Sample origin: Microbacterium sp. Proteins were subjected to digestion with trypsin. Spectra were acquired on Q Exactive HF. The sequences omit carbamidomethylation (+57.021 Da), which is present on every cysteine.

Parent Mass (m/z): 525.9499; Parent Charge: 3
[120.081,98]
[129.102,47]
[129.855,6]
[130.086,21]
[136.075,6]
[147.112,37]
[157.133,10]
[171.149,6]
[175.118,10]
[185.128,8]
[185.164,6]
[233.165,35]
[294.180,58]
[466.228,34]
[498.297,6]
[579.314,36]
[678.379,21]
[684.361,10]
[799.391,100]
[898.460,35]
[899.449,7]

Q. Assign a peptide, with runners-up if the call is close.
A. LRDIADDVVLGDFK (confidence 0.99)

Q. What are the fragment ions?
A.
- 799.391: b7+
- 120.081: F immonium
- 294.180: y2+
- 129.102: y1-H2O+
- 147.112: y1+
- 579.314: y5+
- 898.460: b8+
- 466.228: y4+
- 678.379: y6+
- 130.086: y1-NH3+
- 684.361: b6+
- 157.133: int IA-CO
- 185.128: int IA
- 498.297: b4+

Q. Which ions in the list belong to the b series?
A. b4, b6, b7 and b8.

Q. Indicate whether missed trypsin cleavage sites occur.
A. n = 1; after R2.

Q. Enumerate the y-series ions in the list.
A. y1, y2, y4, y5 and y6.

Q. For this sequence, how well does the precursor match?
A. Theoretical m/z 525.9508; mass error -1.6 ppm.